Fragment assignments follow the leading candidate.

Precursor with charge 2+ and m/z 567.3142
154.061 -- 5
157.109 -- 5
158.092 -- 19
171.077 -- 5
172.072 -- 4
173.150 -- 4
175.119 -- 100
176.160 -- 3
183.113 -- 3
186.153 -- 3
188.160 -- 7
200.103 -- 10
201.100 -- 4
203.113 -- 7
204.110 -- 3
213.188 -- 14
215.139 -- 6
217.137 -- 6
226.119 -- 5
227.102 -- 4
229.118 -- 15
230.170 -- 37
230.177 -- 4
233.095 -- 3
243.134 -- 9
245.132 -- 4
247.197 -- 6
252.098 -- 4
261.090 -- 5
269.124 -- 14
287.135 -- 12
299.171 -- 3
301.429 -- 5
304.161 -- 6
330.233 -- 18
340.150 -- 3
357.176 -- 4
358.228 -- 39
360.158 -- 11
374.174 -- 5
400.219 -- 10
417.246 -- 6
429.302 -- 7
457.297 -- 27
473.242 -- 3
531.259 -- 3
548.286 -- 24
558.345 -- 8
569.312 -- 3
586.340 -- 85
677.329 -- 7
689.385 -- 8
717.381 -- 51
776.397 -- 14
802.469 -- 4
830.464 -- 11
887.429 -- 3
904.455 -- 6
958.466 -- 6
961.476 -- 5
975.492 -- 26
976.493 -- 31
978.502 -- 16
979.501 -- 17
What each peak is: 175.119 (y1) | 304.161 (y2) | 417.246 (y3) | 548.286 (y4) | 677.329 (y5) | 776.397 (y6) | 358.228 (b1) | 457.297 (b2) | 586.340 (b3) | 717.381 (b4) | 830.464 (b5) | 157.109 (y1-H2O) | 158.092 (y1-NH3) | 287.135 (y2-NH3) | 400.219 (y3-NH3) | 531.259 (y4-NH3) | 569.312 (b3-NH3) | 330.233 (a1) | 429.302 (a2) | 558.345 (a3) | 689.385 (a4) | 802.469 (a5) | 215.139 (internal LE-CO) | 217.137 (internal ML-CO) | 229.118 (internal VE) | 233.095 (internal EM-CO) | 243.134 (internal LE) | 245.132 (internal ML) | 261.090 (internal EM) | 360.158 (internal VEM) | 374.174 (internal EML) | 473.242 (internal VEML) | 230.170 (whole tag)
First choice: (tmt)-QVEMLER
Assignment confidence: 99%
Alternative assignments: none close
Modifications: a TMT 6/10/11-plex tag on the N-terminus
Elemental formula: C45[13C]4H85N12[15N]O15S
Monoisotopic mass: 1132.6113 Da
Precursor error: +2.2 ppm
Explained intensity: 71%
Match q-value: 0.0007
Protein match: IQ motif and SEC7 domain-containing protein 1 (Iqsec1, Q8R0S2)
Residues: 119-125
Measured neutral mass: 1132.614 Da

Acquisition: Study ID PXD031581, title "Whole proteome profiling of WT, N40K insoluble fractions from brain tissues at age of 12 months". The biological source of the sample is Mus musculus. Conditions of this sample: run type: fraction series; material: hippocampus; time: 12 months of age; extract: RIPA-insoluble fraction (8 M urea, 2% SDS); tmt mix: wild type and N40K transgenic; fraction: 30. Digestion: trypsin. Acquisition: HCD on Q Exactive HF.